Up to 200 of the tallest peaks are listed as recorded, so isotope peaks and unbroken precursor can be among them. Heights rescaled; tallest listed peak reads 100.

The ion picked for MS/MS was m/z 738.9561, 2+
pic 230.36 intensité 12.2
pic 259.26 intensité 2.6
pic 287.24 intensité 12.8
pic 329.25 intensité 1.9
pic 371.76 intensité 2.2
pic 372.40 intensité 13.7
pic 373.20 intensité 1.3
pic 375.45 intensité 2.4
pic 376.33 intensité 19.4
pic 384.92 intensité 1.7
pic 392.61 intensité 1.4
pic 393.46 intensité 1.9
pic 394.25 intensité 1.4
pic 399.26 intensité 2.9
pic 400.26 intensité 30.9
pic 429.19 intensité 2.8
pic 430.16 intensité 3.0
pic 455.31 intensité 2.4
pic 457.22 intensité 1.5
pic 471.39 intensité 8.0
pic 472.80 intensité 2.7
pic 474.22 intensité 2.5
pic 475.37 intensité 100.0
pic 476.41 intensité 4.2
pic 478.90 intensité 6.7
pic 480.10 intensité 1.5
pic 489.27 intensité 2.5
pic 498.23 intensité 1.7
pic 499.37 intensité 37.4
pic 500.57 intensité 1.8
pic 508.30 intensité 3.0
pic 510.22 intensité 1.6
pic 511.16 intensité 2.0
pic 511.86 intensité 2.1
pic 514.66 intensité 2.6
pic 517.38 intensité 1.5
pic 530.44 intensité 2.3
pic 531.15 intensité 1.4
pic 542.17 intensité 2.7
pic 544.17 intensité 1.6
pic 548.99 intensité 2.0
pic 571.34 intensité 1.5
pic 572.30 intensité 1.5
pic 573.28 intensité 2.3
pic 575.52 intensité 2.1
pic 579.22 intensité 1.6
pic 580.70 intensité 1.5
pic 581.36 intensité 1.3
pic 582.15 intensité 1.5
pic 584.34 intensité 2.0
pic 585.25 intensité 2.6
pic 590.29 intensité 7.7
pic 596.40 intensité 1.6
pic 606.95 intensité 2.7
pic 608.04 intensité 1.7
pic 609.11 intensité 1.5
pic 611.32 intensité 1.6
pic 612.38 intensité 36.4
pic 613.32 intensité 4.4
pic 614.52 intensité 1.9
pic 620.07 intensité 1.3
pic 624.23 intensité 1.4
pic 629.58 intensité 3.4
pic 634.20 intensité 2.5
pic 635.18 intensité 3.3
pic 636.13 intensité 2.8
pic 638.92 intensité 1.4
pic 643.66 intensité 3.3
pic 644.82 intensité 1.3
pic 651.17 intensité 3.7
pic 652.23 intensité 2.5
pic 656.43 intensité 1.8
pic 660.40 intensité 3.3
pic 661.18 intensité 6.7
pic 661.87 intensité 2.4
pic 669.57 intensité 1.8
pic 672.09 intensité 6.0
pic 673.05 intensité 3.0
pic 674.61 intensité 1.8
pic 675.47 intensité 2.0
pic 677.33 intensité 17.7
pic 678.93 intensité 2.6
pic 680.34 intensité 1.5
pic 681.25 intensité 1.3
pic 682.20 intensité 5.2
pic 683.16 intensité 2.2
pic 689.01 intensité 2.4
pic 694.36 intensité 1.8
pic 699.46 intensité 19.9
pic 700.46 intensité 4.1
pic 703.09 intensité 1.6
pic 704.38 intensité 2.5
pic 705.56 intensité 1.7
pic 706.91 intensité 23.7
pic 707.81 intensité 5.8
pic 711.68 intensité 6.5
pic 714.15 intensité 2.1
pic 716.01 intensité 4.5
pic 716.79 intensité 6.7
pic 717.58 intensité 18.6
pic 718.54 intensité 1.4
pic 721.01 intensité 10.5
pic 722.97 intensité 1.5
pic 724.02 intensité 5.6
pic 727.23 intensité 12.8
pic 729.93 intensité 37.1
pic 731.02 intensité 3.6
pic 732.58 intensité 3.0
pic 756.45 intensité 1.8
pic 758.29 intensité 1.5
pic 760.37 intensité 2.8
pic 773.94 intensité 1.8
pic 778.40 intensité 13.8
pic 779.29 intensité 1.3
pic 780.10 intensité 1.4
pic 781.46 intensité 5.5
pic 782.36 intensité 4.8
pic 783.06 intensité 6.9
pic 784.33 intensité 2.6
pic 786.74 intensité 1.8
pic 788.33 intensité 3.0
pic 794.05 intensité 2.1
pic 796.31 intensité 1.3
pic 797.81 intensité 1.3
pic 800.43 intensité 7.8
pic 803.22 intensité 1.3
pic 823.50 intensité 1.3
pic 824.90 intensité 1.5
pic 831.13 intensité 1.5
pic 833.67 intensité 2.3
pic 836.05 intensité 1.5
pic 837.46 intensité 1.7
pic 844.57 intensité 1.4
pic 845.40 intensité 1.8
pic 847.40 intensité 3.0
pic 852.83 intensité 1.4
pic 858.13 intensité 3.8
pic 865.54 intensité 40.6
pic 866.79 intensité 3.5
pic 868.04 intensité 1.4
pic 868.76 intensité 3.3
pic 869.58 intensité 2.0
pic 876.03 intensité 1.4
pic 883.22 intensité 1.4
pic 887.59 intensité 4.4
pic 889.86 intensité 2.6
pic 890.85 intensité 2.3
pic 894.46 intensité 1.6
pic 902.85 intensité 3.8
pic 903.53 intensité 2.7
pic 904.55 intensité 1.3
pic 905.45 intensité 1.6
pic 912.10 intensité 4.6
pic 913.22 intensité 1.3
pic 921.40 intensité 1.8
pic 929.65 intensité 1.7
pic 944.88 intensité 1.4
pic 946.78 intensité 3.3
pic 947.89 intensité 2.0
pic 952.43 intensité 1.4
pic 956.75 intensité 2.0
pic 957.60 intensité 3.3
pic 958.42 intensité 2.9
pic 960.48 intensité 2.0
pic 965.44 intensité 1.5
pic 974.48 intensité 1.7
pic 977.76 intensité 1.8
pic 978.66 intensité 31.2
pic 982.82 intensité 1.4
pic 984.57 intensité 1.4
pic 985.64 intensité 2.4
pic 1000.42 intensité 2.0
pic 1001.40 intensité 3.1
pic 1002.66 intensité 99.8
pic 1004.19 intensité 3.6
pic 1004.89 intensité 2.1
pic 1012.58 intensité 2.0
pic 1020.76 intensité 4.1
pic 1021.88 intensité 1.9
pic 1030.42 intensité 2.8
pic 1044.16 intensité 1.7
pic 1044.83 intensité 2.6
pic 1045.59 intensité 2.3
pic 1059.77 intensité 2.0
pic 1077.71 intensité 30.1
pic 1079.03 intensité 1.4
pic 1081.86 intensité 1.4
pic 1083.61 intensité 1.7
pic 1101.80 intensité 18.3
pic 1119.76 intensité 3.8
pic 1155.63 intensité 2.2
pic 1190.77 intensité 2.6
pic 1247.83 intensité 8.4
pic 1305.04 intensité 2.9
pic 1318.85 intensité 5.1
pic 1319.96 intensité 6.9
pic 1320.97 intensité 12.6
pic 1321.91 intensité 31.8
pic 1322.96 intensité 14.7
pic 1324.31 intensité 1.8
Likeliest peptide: [+229.1629]-GIVLSTSDVK[+229.1629] [high]
Molecular formula: C60[13C]8H119N13[15N]2O20; Theoretical neutral mass: 1475.8965 Da; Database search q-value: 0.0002; Source protein: DNA replication licensing factor MCM5 (PAPYR_8295, A0ABQ8UED9); Neutral mass: 1475.898 Da
Explained peaks:
m/z 259.26: a1
m/z 287.24: b1
m/z 372.40: a2
m/z 376.33: y1
m/z 400.26: b2
m/z 471.39: a3
m/z 475.37: y2
m/z 476.41: y2 iso1
m/z 499.37: b3
m/z 500.57: b3 iso1
m/z 612.38: b4
m/z 613.32: b4 iso1
m/z 660.40: y4-17
m/z 677.33: y4
m/z 699.46: b5
m/z 700.46: b5 iso1
m/z 729.93: precursor-18^2
m/z 778.40: y5
m/z 779.29: y5 iso1
m/z 865.54: y6
m/z 887.59: b7
m/z 978.66: y7
m/z 1002.66: b8
m/z 1077.71: y8
m/z 1101.80: b9
m/z 1190.77: y9

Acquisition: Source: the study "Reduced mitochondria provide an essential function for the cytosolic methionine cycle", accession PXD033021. The sample was sourced from Paratrimastix pyriformis. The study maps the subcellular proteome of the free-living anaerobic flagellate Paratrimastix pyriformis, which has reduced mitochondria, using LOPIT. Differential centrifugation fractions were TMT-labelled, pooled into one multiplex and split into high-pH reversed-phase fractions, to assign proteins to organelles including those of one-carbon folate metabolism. Recorded for this sample: material: cells; tmt channels: differential centrifugation subcellular fractions (LOPIT). Proteins were proteolysed with trypsin. Instrument and fragmentation method: Orbitrap Fusion, CID. Fragment m/z values are accurate only to about 0.5.